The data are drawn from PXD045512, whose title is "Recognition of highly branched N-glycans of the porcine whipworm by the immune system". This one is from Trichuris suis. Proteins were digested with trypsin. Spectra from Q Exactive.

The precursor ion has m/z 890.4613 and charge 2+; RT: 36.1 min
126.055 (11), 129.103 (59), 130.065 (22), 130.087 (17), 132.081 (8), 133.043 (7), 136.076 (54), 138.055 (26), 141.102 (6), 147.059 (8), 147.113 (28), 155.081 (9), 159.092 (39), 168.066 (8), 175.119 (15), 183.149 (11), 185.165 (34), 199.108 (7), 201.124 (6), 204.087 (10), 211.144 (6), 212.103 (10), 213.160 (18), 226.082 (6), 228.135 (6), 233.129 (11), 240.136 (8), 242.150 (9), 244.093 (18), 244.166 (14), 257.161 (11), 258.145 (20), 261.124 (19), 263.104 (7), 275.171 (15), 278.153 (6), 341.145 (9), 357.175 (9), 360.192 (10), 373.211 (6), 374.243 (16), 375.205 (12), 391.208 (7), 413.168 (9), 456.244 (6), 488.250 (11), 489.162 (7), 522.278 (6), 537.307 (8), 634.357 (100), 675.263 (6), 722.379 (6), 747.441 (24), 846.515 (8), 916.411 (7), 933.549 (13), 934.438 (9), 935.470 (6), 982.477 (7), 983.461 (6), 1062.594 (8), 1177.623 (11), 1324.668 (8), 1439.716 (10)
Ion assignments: 634.357 y5; 129.103 y1-H2O; 136.076 imm Y; 185.165 a2; 147.113 y1; 747.441 y6; 258.145 y2-NH3; 261.124 int. PY; 213.160 b2; 244.093 int. QD; 130.087 y1-NH3; 374.243 y3; 275.171 y2; 933.549 y8; 233.129 int. PY-CO; 488.250 int. PYVQ; 183.149 int. LP-CO; 1177.623 y10; 257.161 y2-H2O; 1439.716 y12; 360.192 int. PYV; 357.175 int. LQD; 242.150 int. LQ; 1062.594 y9; 1324.668 y11; 846.515 y7; 537.307 y4; 916.411 b8-H2O; 263.104 int. DF; 228.135 int. VQ; 211.144 int. LP; 456.244 b4
Hits:
* VLQDFDESVLPYVQK (99%)
Mods: none; Elemental formula: C82H126N18O26; Error: -0.6 ppm; Source protein: Adenylyl cyclase-associated protein (M513_03906, A0A085MDG9); Location: 52-66; Measured neutral mass: 1778.908 Da